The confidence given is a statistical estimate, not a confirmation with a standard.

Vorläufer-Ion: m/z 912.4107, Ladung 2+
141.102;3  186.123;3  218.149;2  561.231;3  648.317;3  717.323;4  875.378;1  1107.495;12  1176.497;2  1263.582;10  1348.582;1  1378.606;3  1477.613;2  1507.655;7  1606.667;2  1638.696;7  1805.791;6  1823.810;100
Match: [Carbamidomethyl]-KMEDGVGC[Carbamidomethyl]LETAEEAK 55%; or K[Carbamidomethyl]MEDGVGC[Carbamidomethyl]LETAEEAK 35%
The site of the modification is ambiguous.
Protein's organism: Mus musculus
Fragment annotation (best match): {"1823.810": "prec", "1107.495": "y_10", "1263.582": "y_12", "1507.655": "y_14", "1638.696": "y_15", "717.323": "b_6", "186.123": "b_1", "561.231": "b_4", "1378.606": "y_13", "648.317": "y_6", "1176.497": "b_10", "218.149": "y_2", "1606.667": "b_14", "1477.613": "b_13", "1348.582": "b_12"}

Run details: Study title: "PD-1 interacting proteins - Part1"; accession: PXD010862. This one is from Mus musculus. Digest: trypsin. Instrument: Orbitrap Fusion Lumos. Charge deconvolution was applied to those fragments whose charge was readable.